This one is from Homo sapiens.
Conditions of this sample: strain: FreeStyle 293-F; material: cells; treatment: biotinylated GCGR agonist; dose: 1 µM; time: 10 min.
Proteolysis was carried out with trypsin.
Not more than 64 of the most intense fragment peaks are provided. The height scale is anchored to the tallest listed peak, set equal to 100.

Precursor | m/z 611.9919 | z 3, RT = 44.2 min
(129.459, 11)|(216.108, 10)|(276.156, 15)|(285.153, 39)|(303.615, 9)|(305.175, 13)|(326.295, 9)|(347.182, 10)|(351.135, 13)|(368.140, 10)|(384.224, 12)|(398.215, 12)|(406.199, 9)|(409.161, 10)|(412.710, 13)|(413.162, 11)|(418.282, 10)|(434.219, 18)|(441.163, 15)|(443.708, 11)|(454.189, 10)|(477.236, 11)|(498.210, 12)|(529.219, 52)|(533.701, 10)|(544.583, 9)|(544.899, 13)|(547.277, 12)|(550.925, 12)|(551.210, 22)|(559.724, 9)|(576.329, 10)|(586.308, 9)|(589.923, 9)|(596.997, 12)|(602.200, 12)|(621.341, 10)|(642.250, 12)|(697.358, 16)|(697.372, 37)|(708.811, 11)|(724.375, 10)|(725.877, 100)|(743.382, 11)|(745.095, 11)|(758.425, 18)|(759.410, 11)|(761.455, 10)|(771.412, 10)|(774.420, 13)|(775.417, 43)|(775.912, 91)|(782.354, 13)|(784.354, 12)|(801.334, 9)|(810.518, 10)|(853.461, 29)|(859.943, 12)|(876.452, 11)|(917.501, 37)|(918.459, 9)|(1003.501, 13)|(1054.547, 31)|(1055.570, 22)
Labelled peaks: y2 = 276.16 | b3 = 285.15 | b4 = 384.22 | y4 = 434.22 | y12++ = 697.37 | y13++ = 725.88 | y7-NH3 = 771.41 | y14++ = 775.42 | y16++ = 853.46 | b9 = 917.50 | y9 = 1054.55
Best hit: [Carbamidomethyl]-AGVVGPELHEQLLSAEK - 65%; or something else - 35%
Observed mass: 1832.954 Da